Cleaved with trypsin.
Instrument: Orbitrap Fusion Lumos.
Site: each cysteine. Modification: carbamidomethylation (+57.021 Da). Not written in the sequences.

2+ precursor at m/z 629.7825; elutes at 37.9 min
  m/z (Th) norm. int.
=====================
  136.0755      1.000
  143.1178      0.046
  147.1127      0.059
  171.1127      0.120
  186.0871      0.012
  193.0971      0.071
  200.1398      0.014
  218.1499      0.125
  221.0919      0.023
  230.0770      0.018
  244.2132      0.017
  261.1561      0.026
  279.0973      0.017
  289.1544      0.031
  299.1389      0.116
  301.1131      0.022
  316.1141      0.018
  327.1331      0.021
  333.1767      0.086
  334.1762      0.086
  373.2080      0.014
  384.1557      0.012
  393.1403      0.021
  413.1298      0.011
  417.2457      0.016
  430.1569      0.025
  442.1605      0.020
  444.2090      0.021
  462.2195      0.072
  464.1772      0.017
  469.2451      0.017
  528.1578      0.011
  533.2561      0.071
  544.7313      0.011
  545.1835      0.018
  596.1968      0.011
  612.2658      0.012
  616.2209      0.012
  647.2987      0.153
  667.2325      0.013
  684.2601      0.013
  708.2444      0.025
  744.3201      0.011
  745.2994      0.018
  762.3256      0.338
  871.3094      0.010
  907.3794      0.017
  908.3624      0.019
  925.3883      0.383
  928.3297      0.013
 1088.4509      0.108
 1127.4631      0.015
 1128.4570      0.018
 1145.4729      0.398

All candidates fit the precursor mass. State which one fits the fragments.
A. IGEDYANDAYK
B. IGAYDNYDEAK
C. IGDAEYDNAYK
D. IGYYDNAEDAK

The answer is IGYYDNAEDAK, option D.

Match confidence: 99%
Interpreted peaks:
y1: 147.1127
y2: 218.1499
y3: 333.1767
y4: 462.2195
y5: 533.2561
y6: 647.2987
y7: 762.3256
y8: 925.3883
y9: 1088.4509
y9++: 544.7313
y10: 1145.4729
b2: 171.1127
b3: 334.1762
b5: 612.2658
y2-H2O: 200.1398
y4-H2O: 444.2090
y7-H2O: 744.3201
y7-NH3: 745.2994
y8-H2O: 907.3794
y10-H2O: 1127.4631
y10-NH3: 1128.4570
a2: 143.1178
internal NA: 186.0871
internal GY-CO: 193.0971
internal GY: 221.0919
internal DN: 230.0770
internal YD: 279.0973
internal YY-CO: 299.1389
internal DNA: 301.1131
internal AED: 316.1141
internal YY: 327.1331
internal GYY: 384.1557
internal YDN: 393.1403
internal DNAE: 430.1569
internal YYD: 442.1605
internal YDNA: 464.1772
Y immonium: 136.0755